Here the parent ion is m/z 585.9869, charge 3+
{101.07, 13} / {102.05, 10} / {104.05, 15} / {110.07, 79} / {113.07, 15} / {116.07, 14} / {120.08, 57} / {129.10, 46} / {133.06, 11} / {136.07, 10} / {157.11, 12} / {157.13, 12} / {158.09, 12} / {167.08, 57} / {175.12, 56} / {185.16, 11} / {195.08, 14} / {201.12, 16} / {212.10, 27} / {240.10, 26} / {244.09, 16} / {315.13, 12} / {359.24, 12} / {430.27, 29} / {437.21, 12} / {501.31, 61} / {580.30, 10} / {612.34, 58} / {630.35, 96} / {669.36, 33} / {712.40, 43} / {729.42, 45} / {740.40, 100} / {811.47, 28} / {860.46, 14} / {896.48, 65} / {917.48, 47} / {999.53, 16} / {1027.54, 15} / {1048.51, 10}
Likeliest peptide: RQIVDGAVGMVEAALAR (confidence 0.99)
Mods: none
Formula: C74H130N24O23S
Explained intensity: 63%
Bond coverage: 11 of 16
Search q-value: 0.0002
Protein: F42a (f42a, Q9KIM1)
Observed mass: 1754.939 Da
Identified fragments: [(101.07, "imm Q"), (102.05, "imm E"), (104.05, "imm M"), (157.11, "y1-H2O"), (158.09, "y1-NH3"), (175.12, "y1"), (244.09, "int. DGA"), (359.24, "y3"), (430.27, "y4"), (501.31, "y5"), (580.30, "precursor-NH3+++"), (612.34, "b5"), (630.35, "y6"), (669.36, "b6"), (712.40, "y7-NH3"), (729.42, "y7"), (740.40, "b7"), (860.46, "y8"), (896.48, "b9"), (917.48, "y9"), (999.53, "a10"), (1027.54, "b10")]

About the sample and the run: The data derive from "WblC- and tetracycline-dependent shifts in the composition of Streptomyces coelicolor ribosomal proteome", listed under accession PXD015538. Sample species: Streptomyces coelicolor A3(2). Sample conditions: strain: A3(2); material: 70S ribosome fraction; genotype: wild type; treatment: untreated. Proteins were proteolysed with trypsin. Fragment spectra were generated by HCD and measured on Q Exactive.